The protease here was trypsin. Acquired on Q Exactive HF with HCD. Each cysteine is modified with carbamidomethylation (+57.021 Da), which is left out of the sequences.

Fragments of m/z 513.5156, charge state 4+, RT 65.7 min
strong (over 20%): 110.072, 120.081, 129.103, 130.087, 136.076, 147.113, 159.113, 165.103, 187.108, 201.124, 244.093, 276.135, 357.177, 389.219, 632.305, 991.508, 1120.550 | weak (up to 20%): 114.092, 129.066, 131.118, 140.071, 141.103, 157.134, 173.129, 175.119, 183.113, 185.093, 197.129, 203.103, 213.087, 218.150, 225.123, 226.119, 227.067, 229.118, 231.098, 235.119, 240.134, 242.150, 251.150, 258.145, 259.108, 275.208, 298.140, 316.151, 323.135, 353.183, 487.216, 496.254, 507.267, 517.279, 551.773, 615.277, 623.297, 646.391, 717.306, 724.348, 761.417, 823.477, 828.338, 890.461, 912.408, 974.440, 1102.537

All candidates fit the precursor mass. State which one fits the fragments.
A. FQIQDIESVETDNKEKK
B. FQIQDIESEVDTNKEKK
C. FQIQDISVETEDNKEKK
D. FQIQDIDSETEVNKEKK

C, i.e. FQIQDISVETEDNKEKK. Matched b and y fragment ions: 10 for A, 7 for B, 12 for C and 7 for D.

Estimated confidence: 0.99
Interpreted peaks: y1 = 147.113, y2 = 275.208, y5 = 646.391, y6 = 761.417, y7 = 890.461, y8 = 991.508, y8^2 = 496.254, y9 = 1120.550, b2 = 276.135, b3 = 389.219, b4 = 517.279, b5 = 632.305, y1-H2O = 129.103, y1-NH3 = 130.087, y9-H2O = 1102.537, y9-H2O^2 = 551.773, b2-NH3 = 259.108, b5-NH3 = 615.277, int. DIS-H2O = 298.140, int. DIS = 316.151, int. IQD = 357.177, int. EDNK = 487.216, immonium F = 120.081